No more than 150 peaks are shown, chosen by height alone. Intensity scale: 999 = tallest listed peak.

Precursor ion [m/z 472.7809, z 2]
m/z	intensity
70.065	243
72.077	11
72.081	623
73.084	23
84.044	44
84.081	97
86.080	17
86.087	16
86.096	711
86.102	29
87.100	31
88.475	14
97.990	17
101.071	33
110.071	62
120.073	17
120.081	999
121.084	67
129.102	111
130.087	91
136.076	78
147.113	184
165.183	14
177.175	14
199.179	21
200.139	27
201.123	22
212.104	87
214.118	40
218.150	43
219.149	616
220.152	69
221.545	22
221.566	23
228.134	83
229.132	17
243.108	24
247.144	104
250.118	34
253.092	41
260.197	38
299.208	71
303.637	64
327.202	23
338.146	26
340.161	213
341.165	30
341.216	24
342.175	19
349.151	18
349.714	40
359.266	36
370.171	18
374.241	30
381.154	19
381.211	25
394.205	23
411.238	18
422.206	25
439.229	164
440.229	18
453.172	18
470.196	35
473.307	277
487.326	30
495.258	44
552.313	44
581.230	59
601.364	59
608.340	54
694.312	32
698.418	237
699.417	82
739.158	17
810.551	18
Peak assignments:
70.07  imm(P)
72.08  imm(V)
73.08  imm(V) isotope
84.04  imm(Q-NH3)
84.08  imm(K-NH3)
86.10  imm(L/I)
87.10  imm(L/I) isotope
101.07  imm(Q)
120.08  imm(F)
121.08  imm(F) isotope
129.10  y1-H2O
130.09  y1-NH3
147.11  y1
200.14  int(QV-CO)
212.10  int(PN)
219.15  a2
220.15  a2 isotope
228.13  int(QV)
229.13  b2-H2O
243.11  int(NQ)
247.14  b2
260.20  y2
340.16  int(PNQ)
341.17  int(PNQ) isotope
341.22  int(QVL)
342.18  int(NQV)
349.71  y6(2+)
359.27  y3
439.23  int(PNQV)
440.23  int(PNQV) isotope
487.33  y4
552.31  int(PNQVL)
601.36  y5
698.42  y6
699.42  y6 isotope
Proposed sequence: VFPNQVLK [confident]
Mods: none
Mass error: -2.0 ppm
Share of listed intensity explained: 79%
Bonds covered: 6 of 7
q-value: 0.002
From protein: Large ribosomal subunit protein uL10m (MRPL10, Q7Z7H8)
Protein positions: 125-132
Protein's organism: Homo sapiens
Order taken from the database: V1-F2

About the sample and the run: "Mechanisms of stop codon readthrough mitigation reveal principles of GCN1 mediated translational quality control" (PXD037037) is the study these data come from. The study's record names Caenorhabditis elegans and Homo sapiens. Protease: trypsin. The fragmentation method was HCD, and the measurements were made on Q Exactive HF.